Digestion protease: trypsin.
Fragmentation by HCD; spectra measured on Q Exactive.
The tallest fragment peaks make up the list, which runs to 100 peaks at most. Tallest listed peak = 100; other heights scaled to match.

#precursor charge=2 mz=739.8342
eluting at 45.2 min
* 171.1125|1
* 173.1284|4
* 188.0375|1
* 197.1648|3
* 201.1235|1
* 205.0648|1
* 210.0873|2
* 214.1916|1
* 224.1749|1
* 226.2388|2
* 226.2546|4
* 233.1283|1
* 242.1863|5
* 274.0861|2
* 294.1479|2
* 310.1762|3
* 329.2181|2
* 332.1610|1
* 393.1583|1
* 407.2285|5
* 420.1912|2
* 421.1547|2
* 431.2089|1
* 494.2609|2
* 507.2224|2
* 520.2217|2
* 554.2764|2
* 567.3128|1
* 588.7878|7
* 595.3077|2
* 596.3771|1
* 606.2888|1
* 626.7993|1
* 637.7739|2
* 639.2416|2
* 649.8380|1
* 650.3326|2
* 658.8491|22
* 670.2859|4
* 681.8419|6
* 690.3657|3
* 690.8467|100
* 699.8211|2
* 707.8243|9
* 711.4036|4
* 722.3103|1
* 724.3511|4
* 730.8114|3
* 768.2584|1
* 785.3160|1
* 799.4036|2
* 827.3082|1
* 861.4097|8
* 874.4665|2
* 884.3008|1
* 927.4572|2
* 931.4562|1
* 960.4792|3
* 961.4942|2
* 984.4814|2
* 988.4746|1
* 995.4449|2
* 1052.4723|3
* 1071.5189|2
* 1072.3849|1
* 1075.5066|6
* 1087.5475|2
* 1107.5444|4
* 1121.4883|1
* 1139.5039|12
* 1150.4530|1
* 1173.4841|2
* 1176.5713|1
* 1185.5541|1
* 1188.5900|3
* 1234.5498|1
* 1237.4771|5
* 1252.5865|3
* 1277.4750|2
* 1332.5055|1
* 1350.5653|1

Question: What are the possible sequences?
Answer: {"KISGPLDYSGS(+79.97)M(+15.99)K": "good"}

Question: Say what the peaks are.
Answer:
- 690.85: parent-H3PO4^2
- 1139.50: y11-H3PO4
- 1237.48: y11
- 242.19: b2
- 711.40: b7
- 173.13: internal IS-CO
- 670.29: y6-H3PO4
- 1252.59: y12-H3PO4
- 1052.47: y10-H3PO4
- 507.22: y5-H3PO4
- 961.49: b9
- 995.44: y9-H3PO4
- 294.15: y2
- 329.22: b3
- 1087.55: b11-H3PO4
- 420.19: y4-H3PO4
- 1173.48: y11-CH4SO
- 874.47: b8
- 768.26: y6
- 785.32: y7-H3PO4
- 201.12: internal IS
- 393.16: y7-H3PO4^2
- 1350.57: y12
- 596.38: b6
- 224.17: b2-H2O
- 214.19: a2
- 1150.45: y10
- 626.80: y12-H3PO4^2

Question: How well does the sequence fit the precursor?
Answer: Computed m/z 739.8335, giving +1.0 ppm error.

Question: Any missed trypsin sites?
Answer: 1, C-terminal to K1.

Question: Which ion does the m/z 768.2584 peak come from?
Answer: mz=768.2584; ion=y6; description=the last 6 residues (YSGSMK), charge 1+